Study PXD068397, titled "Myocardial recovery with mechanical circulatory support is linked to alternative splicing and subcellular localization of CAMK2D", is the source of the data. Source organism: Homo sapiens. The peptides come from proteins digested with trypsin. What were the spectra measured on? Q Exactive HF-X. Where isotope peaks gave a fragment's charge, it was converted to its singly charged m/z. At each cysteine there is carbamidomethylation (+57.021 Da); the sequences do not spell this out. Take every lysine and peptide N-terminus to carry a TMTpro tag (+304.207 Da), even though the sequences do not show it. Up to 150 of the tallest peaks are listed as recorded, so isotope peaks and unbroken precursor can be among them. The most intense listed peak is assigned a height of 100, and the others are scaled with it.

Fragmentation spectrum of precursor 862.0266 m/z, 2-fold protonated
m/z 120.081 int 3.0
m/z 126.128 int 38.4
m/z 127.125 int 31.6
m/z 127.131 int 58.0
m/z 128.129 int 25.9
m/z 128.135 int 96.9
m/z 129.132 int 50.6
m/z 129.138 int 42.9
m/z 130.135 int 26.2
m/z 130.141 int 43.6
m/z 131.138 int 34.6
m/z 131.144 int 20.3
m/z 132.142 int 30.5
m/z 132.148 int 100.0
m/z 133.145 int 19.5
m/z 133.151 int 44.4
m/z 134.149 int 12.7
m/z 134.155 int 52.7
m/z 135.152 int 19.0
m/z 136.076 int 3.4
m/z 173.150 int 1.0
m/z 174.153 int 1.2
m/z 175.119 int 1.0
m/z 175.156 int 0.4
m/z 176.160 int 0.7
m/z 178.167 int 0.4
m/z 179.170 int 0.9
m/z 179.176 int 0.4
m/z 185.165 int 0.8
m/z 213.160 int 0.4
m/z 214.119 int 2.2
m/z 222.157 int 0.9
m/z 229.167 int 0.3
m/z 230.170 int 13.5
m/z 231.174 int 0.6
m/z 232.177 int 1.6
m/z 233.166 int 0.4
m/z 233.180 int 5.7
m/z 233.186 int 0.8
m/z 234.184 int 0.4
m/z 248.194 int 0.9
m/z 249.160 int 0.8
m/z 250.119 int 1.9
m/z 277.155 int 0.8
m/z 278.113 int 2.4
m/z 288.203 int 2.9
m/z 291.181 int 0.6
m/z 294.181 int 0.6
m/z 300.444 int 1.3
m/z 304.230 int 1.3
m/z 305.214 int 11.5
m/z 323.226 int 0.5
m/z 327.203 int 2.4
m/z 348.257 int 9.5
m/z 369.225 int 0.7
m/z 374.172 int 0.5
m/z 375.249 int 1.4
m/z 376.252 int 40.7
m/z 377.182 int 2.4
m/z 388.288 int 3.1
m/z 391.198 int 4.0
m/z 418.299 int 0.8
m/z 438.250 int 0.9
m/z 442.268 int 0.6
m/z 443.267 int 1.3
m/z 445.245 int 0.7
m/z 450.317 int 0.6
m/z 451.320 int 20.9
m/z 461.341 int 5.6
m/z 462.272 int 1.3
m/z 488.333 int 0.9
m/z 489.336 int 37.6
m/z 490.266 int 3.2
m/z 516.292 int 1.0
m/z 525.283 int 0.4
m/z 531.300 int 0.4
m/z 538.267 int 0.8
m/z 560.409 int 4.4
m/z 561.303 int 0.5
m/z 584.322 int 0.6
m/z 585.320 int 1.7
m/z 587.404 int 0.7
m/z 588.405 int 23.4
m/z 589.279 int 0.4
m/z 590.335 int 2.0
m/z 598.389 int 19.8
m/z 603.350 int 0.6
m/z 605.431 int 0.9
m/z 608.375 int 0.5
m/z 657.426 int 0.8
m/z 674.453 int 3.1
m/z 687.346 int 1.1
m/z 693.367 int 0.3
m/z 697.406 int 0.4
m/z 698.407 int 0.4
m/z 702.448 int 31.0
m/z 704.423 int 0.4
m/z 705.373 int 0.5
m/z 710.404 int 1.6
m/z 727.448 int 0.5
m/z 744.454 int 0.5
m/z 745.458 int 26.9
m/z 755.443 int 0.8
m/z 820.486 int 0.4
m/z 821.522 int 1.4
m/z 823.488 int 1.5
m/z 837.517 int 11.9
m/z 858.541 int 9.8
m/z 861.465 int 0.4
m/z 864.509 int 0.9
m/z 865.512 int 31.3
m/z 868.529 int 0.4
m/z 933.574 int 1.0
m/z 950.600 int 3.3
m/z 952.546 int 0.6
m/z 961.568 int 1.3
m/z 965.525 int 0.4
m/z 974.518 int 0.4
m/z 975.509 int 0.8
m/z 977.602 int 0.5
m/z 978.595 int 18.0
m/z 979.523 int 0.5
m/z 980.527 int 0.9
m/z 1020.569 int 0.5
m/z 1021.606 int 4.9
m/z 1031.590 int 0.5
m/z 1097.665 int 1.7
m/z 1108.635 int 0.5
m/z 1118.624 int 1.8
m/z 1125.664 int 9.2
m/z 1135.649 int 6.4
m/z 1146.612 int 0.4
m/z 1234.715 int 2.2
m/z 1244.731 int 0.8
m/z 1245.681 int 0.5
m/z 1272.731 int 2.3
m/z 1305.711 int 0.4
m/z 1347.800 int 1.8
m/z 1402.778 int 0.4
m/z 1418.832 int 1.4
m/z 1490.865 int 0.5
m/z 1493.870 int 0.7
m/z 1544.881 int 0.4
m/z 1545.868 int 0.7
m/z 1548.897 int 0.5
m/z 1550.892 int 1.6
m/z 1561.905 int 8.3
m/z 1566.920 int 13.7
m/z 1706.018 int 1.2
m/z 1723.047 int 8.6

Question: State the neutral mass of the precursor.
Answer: That works out to 1722.039 Da: (m/z − 1.00728) × 2.

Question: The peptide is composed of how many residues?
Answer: Peptide length = 9 residues.

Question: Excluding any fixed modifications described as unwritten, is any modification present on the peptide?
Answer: Modifications to report: none.

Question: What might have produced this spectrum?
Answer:
1. ALVNYIFFK: 99%

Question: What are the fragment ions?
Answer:
y1+ +K	451.320
y2+ +F	598.389
y3+ +F	745.458
y4+ +I	858.541
y5+ +Y	1021.606
y6+ +N	1135.649
y7+ +V	1234.715
y8+ +L	1347.800
b1+ +A	376.252
b2+ +L	489.336
b3+ +V	588.405
b4+ +N	702.448
b5+ +Y	865.512
b6+ +I	978.595
b7+ +F	1125.664
b8+ +F	1272.731
y3-H2O+	727.448
y6-NH3+	1118.624
b6-NH3+	961.568
b7-NH3+	1108.635
a1+	348.257
a2+	461.341
a3+	560.409
a4+	674.453
a5+	837.517
a6+	950.600
a7+	1097.665
a8+	1244.731
precursor+	1723.047
internal LV-CO	185.165
internal LV	213.160
internal VN	214.119
internal YI-CO	249.160
internal NY-CO	250.119
internal YI	277.155
internal NY	278.113
internal LVN	327.203
internal VNY	377.182
internal NYI	391.198
internal LVNY	490.266
internal NYIF	538.267
Imm-F	120.081
Imm-Y	136.076
cleaved tag	305.214
reporter	126.128
reporter	127.125
reporter	127.131
reporter	128.129
reporter	128.135
reporter	129.132
reporter	129.138
reporter	130.135
reporter	130.141
reporter	131.138
reporter	131.144
reporter	132.142
reporter	132.148
reporter	133.145
reporter	133.151
reporter	134.149
reporter	134.155
reporter	135.152

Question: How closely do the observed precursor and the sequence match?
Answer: The calculated m/z is 862.0256, so the error is +1.2 ppm.

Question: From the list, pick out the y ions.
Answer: y1, y2, y3, y4, y5, y6, y7 and y8.

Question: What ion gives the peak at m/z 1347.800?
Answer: At m/z 1347.800: y8+, corresponding to the last 8 residues (LVNYIFFK), charge 1+.

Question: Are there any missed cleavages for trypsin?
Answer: Count: 0.